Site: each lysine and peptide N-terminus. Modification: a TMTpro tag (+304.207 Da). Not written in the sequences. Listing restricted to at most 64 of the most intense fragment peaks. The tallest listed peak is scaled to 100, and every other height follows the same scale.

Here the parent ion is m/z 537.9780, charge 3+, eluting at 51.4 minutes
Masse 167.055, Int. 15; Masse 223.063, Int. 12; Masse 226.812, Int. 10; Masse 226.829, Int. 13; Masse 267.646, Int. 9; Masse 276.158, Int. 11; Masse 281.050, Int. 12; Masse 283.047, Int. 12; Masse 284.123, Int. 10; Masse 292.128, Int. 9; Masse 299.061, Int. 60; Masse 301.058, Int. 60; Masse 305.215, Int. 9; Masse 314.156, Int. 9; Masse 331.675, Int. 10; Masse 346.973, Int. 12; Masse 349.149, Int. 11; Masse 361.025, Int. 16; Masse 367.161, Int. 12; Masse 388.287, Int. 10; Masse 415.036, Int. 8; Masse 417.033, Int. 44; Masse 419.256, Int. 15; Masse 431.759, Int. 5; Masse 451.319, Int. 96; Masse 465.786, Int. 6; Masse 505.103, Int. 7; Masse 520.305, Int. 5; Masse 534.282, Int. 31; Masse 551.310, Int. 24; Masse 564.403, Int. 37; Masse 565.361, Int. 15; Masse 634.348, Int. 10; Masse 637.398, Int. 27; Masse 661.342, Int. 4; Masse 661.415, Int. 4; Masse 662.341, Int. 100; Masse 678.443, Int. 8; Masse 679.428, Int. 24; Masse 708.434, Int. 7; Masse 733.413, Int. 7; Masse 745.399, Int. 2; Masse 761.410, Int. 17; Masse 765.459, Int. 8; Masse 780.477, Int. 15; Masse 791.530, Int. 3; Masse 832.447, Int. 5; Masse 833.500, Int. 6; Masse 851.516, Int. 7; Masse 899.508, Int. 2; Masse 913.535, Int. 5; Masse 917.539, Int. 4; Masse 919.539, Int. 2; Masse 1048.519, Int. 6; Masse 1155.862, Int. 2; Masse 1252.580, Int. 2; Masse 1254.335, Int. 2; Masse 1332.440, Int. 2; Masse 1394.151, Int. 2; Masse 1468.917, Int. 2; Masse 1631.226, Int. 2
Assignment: NDQVATDLK
Posterior probability: 99%
Close rivals: nothing close
PTMs: only the fixed ones
Formula: C57[13C]14H120N14[15N]4O23
Intensity explained: 43%
Bond coverage: 8 of 8
Observed mass: 1610.912 Da
Fragment assignments:
intact tag 305.215
b1 419.256
y1 451.319
b2 534.282
y2 564.403
a3 634.348
y3-H2O 661.415
b3 662.341
y3 679.428
a4 733.413
b4 761.410
y4 780.477
b5 832.447
y5-H2O 833.500
y5 851.516
b7 1048.519

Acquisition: The proteins underwent trypsin digestion. MS/MS acquired on Orbitrap Fusion Lumos.